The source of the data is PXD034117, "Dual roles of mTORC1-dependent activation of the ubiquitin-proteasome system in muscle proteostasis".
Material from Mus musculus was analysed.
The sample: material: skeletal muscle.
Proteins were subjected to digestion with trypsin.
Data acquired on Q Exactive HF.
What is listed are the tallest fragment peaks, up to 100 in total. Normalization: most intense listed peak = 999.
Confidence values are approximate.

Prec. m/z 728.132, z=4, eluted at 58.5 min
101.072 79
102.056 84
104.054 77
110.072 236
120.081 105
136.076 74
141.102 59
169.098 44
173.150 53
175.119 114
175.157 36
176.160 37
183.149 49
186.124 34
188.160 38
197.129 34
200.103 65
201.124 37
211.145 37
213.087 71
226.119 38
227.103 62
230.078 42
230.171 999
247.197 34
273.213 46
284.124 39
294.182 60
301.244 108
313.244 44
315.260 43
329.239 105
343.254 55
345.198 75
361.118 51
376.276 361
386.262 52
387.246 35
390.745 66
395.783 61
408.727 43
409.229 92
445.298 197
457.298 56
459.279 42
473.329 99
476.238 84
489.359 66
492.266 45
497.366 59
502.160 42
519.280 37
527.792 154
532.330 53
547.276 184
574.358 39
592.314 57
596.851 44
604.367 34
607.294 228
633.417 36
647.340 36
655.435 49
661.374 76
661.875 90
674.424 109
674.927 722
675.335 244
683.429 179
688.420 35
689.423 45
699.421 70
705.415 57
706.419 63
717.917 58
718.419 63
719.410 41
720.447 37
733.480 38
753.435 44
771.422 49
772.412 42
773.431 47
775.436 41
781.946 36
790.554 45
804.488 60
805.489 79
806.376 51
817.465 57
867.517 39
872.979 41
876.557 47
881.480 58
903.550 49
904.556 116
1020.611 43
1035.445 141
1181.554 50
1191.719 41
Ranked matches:
1. [+229.1629]-DMAQMNDLQAQIEESNK[+229.1629]EK[+229.1629] - 99%
Mods: a TMT 6/10/11-plex tag on the N-terminus, a TMT 6/10/11-plex tag on K17 and a TMT 6/10/11-plex tag on K19 | Chemical formula: C113[13C]12H208N29[15N]3O42S2 | Calculated mass: 2908.4879 Da | Bond coverage: 13 of 18 | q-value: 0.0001 | Protein: Unconventional myosin-XVIIIa (Myo18a, Q9JMH9) | Position in protein: 1768-1786 | Species: Mus musculus | Observed mass: 2908.499 Da | Residues the ladder does not order: N6-D7, L8-Q9, S15-E18
Annotation:
- 101.072: imm Q
- 102.056: imm E
- 104.054: imm M
- 230.171: intact tag
- 345.198: b1
- 376.276: y1
- 476.238: b2
- 519.280: a3
- 532.330: y5++
- 547.276: b3
- 596.851: y6++
- 647.340: a4
- 661.374: y7++
- 661.875: y7++ isotope
- 675.335: b4
- 717.917: y8++
- 718.419: y8++ isotope
- 773.431: y9-NH3++
- 781.946: y9++
- 806.376: b5
- 817.465: y10++
- 872.979: y11-NH3++
- 1035.445: b7